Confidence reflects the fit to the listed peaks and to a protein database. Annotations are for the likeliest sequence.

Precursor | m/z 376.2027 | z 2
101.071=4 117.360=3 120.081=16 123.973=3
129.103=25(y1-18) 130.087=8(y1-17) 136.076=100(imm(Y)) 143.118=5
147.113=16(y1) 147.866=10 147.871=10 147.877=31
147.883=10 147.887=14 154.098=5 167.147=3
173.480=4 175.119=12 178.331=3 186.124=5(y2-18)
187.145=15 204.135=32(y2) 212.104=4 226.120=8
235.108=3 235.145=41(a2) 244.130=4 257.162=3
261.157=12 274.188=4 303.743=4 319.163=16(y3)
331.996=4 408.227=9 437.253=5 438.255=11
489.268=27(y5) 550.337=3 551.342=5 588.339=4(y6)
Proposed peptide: YVGLDGK (confidence 99%)
Formula: C34H54N8O11
Error: -0.5 ppm
Cleavages seen: 5 of 6
Species: Nitratidesulfovibrio vulgaris
Residues the ladder does not order: G3-L4

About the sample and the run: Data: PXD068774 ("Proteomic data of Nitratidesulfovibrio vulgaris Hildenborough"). Source organism: Nitratidesulfovibrio vulgaris str. Hildenborough. Experimental condition: strain: Hildenborough DSM 644; material: whole cell pellet; treatment: no sulfamethoxazole; dose: 0 µM; medium: hydrogen, acetate, sulfate; time: day 31, late stationary phase; extract: tryptic digest of crude extract. Digestion protease: trypsin. Setup: Orbitrap Fusion, HCD.